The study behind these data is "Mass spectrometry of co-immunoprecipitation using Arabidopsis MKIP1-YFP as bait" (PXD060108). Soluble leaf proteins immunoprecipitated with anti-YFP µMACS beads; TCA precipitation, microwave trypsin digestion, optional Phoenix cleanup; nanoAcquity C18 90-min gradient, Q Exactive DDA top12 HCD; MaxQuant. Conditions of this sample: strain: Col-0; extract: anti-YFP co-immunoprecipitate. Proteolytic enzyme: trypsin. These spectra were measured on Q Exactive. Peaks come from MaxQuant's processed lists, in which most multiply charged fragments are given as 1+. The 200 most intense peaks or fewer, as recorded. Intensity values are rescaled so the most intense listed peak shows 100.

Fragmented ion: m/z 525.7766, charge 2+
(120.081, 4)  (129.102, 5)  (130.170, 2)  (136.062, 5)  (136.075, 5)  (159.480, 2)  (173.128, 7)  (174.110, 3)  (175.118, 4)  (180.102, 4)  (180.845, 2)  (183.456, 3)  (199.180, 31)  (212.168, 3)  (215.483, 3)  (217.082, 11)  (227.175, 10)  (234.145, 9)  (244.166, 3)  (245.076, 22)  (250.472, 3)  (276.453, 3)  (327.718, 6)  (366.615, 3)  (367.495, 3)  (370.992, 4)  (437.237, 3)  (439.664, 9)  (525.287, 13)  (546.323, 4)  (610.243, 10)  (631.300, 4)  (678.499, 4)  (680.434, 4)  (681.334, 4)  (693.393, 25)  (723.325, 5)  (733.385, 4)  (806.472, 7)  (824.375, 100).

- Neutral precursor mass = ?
  First m/z − 1.00728, then × 2: 1049.539 Da.

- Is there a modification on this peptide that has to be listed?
  Nope.

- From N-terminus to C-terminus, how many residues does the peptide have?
  The peptide has 9 residues.

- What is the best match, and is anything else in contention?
  DELFAQISK (prob. 98%)

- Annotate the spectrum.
  - y6, 693.393
- b2, 245.076
- a2, 217.082
- y2, 234.145
- y7, 806.472
- y1-H2O, 129.102
- imm(F), 120.081
- y5, 546.323

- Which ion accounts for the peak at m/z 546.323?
  At m/z 546.323 the ion is y5, which denotes the last 5 residues (AQISK), charge 1+.

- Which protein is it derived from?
  Kinesin-like protein KIN-14E (KIN14E, Q9FHN8), residues 181 to 189 (shared; other genes: 3).

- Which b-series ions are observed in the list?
  b2.

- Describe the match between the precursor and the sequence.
  Calculation gives m/z 525.7769, hence an error of -0.6 ppm.